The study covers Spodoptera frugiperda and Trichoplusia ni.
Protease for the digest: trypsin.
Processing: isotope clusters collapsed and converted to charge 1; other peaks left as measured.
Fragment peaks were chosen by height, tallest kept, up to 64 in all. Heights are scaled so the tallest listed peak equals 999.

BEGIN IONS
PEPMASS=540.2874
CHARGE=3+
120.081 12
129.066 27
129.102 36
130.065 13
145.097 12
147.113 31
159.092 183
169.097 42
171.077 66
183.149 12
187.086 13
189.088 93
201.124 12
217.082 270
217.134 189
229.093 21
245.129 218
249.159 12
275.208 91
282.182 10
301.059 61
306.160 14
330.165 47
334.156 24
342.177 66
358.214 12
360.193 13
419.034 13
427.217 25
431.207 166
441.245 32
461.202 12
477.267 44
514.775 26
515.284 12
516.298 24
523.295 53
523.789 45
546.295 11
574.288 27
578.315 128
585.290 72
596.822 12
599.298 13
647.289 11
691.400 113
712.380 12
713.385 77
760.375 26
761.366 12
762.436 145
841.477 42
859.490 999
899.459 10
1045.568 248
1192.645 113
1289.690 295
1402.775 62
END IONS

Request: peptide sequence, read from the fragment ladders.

The precursor is at m/z 540.2874, its charge is 3+, and its neutral mass is 1617.840 Da.

y series, C-terminal end first, starting from the mass of water plus a proton (19.018):
y1 147.113: +128.095 = K
y2 275.208: +128.095 = K
y4 477.267: +202.059 = possibly A + M, or D + S
y5 578.315: +101.048 = T
y6 691.400: +113.085 = L/I
y7 762.436: +71.036 = A
y8 859.490: +97.054 = P
y9 1045.568: +186.078 = W
y10 1192.645: +147.077 = F
y11 1289.690: +97.045 = P
y12 1402.775: +113.085 = L/I
Last y ion to MH+: 216.07 = possibly D + T, or E + S

Take a proton (1.007) as the start and read the b series from the N-terminus:
b2 217.082: +216.075 = possibly D + T, or E + S
b3 330.165: +113.083 = L/I
b4 427.217: +97.052 = P
b5 574.288: +147.071 = F
b6 760.375: +186.087 = W

So far the sequence reads (216.075 Da)LPFWPALT(202.059 Da)KK, with masses in place of the unread parts. Read L as L or I.

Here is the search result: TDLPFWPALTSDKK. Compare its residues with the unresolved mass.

- TD: calculated 216.075, observed 216.075
- SD: calculated 202.059, observed 202.059
The peptide's calculated mass is 1617.840 Da.

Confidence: near certain, 99%
Ions assigned:
120.081 → Imm-F
129.102 → y_1-18
147.113 → y_1
159.092 → Imm-W
169.097 → int(PA)
189.088 → a_2
217.082 → b_2
217.134 → int(PF-28)
245.129 → int(PF)
275.208 → y_2
282.182 → int(PAL)
306.160 → int(FW-28)
330.165 → b_3
334.156 → int(FW)
358.214 → int(LPF)
427.217 → b_4
431.207 → int(PFW)
477.267 → y_4
514.775 → y_9-17^2
546.295 → a_5
574.288 → b_5
578.315 → y_5
585.290 → int(PALTSD)
596.822 → y_10^2
599.298 → int(PFWPA)
691.400 → y_6
712.380 → int(PFWPAL)
760.375 → b_6
762.436 → y_7
841.477 → y_8-18
859.490 → y_8
1045.568 → y_9
1192.645 → y_10
1289.690 → y_11
1402.775 → y_12